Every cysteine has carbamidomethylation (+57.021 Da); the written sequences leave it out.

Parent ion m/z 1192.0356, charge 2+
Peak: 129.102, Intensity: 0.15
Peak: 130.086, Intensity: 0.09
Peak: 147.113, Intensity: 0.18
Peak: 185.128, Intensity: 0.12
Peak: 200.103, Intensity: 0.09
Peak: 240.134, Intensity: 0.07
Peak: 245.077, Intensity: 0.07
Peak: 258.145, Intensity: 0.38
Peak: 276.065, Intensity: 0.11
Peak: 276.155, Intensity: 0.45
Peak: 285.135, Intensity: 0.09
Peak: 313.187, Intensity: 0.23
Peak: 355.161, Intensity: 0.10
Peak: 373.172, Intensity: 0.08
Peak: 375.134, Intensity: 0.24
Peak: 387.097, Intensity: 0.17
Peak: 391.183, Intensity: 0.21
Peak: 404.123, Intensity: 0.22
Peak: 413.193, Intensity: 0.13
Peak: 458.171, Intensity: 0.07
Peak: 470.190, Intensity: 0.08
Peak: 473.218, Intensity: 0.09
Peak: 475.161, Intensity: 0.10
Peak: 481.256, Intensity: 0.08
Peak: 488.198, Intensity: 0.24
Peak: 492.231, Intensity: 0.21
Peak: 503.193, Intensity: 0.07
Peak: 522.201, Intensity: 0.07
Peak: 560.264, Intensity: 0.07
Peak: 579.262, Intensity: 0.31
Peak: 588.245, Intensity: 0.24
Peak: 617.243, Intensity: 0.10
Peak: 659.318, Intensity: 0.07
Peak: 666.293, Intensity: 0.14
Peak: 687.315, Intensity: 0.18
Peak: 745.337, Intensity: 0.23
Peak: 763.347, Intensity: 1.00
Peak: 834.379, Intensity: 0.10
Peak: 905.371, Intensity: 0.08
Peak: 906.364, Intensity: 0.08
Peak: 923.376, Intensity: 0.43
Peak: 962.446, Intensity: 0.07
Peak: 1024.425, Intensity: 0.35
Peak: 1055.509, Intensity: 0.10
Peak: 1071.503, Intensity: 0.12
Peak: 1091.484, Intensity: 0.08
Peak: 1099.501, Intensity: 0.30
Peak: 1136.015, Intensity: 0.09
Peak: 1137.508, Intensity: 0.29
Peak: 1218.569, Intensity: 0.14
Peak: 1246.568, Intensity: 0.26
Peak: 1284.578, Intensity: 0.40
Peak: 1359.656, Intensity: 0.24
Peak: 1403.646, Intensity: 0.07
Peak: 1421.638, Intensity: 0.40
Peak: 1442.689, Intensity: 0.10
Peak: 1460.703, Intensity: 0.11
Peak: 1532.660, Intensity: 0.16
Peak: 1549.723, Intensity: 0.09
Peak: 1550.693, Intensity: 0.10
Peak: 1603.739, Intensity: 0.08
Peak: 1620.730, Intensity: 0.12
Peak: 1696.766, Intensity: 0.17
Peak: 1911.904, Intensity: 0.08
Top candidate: LAQCDVFQHFLTCPSSTDEK [99%]
Precursor error: -2.3 ppm
Explained intensity: 88%
Taxon: Homo sapiens
Annotated peaks:
Peak: 129.102, Intensity: 0.15 <y1-H2O>
Peak: 130.086, Intensity: 0.09 <y1-NH3>
Peak: 147.113, Intensity: 0.18 <y1>
Peak: 185.128, Intensity: 0.12 <b2>
Peak: 200.103, Intensity: 0.09 <int(AQ)>
Peak: 240.134, Intensity: 0.07 <n/a>
Peak: 245.077, Intensity: 0.07 <int(DE)>
Peak: 258.145, Intensity: 0.38 <y2-H2O>
Peak: 276.065, Intensity: 0.11 <int(CD)>
Peak: 276.155, Intensity: 0.45 <y2>
Peak: 285.135, Intensity: 0.09 <int(HF)>
Peak: 313.187, Intensity: 0.23 <b3>
Peak: 355.161, Intensity: 0.10 <n/a>
Peak: 373.172, Intensity: 0.08 <y3-H2O>
Peak: 375.134, Intensity: 0.24 <int(CDV)>
Peak: 387.097, Intensity: 0.17 <n/a>
Peak: 391.183, Intensity: 0.21 <y3>
Peak: 404.123, Intensity: 0.22 <int(QCD)>
Peak: 413.193, Intensity: 0.13 <int(FQH)>
Peak: 458.171, Intensity: 0.07 <n/a>
Peak: 470.190, Intensity: 0.08 <n/a>
Peak: 473.218, Intensity: 0.09 <b4>
Peak: 475.161, Intensity: 0.10 <int(AQCD)>
Peak: 481.256, Intensity: 0.08 <n/a>
Peak: 488.198, Intensity: 0.24 <int(PSSTD)>
Peak: 492.231, Intensity: 0.21 <y4>
Peak: 503.193, Intensity: 0.07 <int(QCDV)>
Peak: 522.201, Intensity: 0.07 <int(CDVF)>
Peak: 560.264, Intensity: 0.07 <int(FQHF)>
Peak: 579.262, Intensity: 0.31 <y5>
Peak: 588.245, Intensity: 0.24 <b5>
Peak: 617.243, Intensity: 0.10 <int(PSSTDE)>
Peak: 659.318, Intensity: 0.07 <a6>
Peak: 666.293, Intensity: 0.14 <y6>
Peak: 687.315, Intensity: 0.18 <b6>
Peak: 745.337, Intensity: 0.23 <y7-H2O>
Peak: 763.347, Intensity: 1.00 <y7>
Peak: 834.379, Intensity: 0.10 <b7>
Peak: 905.371, Intensity: 0.08 <y8-H2O>
Peak: 906.364, Intensity: 0.08 <n/a>
Peak: 923.376, Intensity: 0.43 <y8>
Peak: 962.446, Intensity: 0.07 <b8>
Peak: 1024.425, Intensity: 0.35 <y9>
Peak: 1055.509, Intensity: 0.10 <n/a>
Peak: 1071.503, Intensity: 0.12 <a9>
Peak: 1091.484, Intensity: 0.08 <n/a>
Peak: 1099.501, Intensity: 0.30 <b9>
Peak: 1136.015, Intensity: 0.09 <n/a>
Peak: 1137.508, Intensity: 0.29 <y10>
Peak: 1218.569, Intensity: 0.14 <a10>
Peak: 1246.568, Intensity: 0.26 <b10>
Peak: 1284.578, Intensity: 0.40 <y11>
Peak: 1359.656, Intensity: 0.24 <b11>
Peak: 1403.646, Intensity: 0.07 <n/a>
Peak: 1421.638, Intensity: 0.40 <y12>
Peak: 1442.689, Intensity: 0.10 <b12-H2O>
Peak: 1460.703, Intensity: 0.11 <b12>
Peak: 1532.660, Intensity: 0.16 <y13-NH3>
Peak: 1549.723, Intensity: 0.09 <n/a>
Peak: 1550.693, Intensity: 0.10 <n/a>
Peak: 1603.739, Intensity: 0.08 <n/a>
Peak: 1620.730, Intensity: 0.12 <b13>
Peak: 1696.766, Intensity: 0.17 <y14>
Peak: 1911.904, Intensity: 0.08 <n/a>

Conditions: The sample analysed here came from Homo sapiens. Sample details: clinical group: histologically normal; time: adult; material: monocytes; extract: basic reversed-phase peptide fractionation; method: basic reversed-phase fractionation, LTQ Orbitrap Elite; fraction: 17. Fragmentation method: HCD.